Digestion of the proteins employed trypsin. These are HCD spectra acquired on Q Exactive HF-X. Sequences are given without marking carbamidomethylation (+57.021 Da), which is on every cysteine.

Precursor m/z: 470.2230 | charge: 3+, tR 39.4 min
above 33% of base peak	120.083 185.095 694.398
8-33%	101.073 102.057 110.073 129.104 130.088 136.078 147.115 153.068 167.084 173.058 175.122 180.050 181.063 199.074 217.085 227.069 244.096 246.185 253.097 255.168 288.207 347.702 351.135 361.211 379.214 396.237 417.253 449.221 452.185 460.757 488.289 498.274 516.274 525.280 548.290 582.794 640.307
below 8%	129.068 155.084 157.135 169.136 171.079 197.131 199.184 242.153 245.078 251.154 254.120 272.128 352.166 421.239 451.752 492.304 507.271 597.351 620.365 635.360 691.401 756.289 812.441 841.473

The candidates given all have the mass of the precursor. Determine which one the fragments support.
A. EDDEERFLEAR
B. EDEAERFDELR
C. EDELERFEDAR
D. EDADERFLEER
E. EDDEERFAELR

Answer: E
b and y ion matches: 9 for A, 6 for B, 4 for C, 4 for D and 11 for E.

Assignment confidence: very high
Fragment assignments: 102.06 is a1; 120.08 is imm F; 175.12 is y1; 217.09 is a2; 227.07 is b2-H2O; 245.08 is b2; 288.21 is y2; 396.24 is y6++; 417.25 is y3; 451.75 is y7-H2O++; 452.19 is b7-H2O++; 460.76 is y7++; 488.29 is y4; 516.27 is y8-H2O++; 525.28 is y8++; 582.79 is y9++; 635.36 is y5; 640.31 is y10++; 756.29 is b6-H2O
Likely interfering peptide: LQHLQATDGAFPVHDVK (4+), giving 147.12 is y1; 242.15 is b2; 246.19 is y2; 361.21 is y3; 379.21 is b3; 498.27 is y4; 691.40 is b6; 694.40 is y6; 841.47 is y7